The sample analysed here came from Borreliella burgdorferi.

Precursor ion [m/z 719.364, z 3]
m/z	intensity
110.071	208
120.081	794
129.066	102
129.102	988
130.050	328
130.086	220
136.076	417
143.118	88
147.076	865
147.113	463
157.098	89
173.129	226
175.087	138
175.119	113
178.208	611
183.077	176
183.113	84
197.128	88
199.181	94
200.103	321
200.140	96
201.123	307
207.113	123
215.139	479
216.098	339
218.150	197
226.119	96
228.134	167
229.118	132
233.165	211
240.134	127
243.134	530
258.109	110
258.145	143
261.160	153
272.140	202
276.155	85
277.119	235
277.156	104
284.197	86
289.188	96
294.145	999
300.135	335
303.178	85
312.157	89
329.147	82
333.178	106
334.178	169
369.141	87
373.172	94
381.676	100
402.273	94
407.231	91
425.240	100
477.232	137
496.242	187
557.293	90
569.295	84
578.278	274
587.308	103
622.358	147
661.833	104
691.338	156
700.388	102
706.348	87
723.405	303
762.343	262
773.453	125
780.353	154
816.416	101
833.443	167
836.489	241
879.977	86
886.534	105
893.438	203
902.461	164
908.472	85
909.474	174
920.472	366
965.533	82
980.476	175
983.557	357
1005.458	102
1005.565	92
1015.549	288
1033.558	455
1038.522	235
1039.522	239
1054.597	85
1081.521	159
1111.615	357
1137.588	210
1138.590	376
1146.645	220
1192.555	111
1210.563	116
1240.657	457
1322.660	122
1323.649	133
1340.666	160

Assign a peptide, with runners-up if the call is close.
TNLEVYLLETSLW(ox)TGGSEK
Confidence: confident

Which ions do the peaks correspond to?
147.11 = y1, 276.16 = y2, 477.23 = y5, 578.28 = y6, 780.35 = y7, 893.44 = y8, 980.48 = y9, 1081.52 = y10, 1210.56 = y11, 1323.65 = y12, 216.10 = b2, 557.29 = b5, 833.44 = b7, 129.10 = y1-H2O, 130.09 = y1-NH3, 258.15 = y2-H2O, 762.34 = y7-H2O, 381.68 = y7-H2O^2+, 1192.56 = y11-H2O, 312.16 = b3-NH3, 816.42 = b7-NH3, 136.08 = imm(Y)

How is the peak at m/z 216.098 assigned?
The peak at m/z 216.098 comes from b2, that is, the first 2 residues (TN), charge 1+.

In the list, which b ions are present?
b2, b5 and b7.

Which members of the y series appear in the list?
y1, y2, y5, y6, y7, y8, y9, y10, y11 and y12.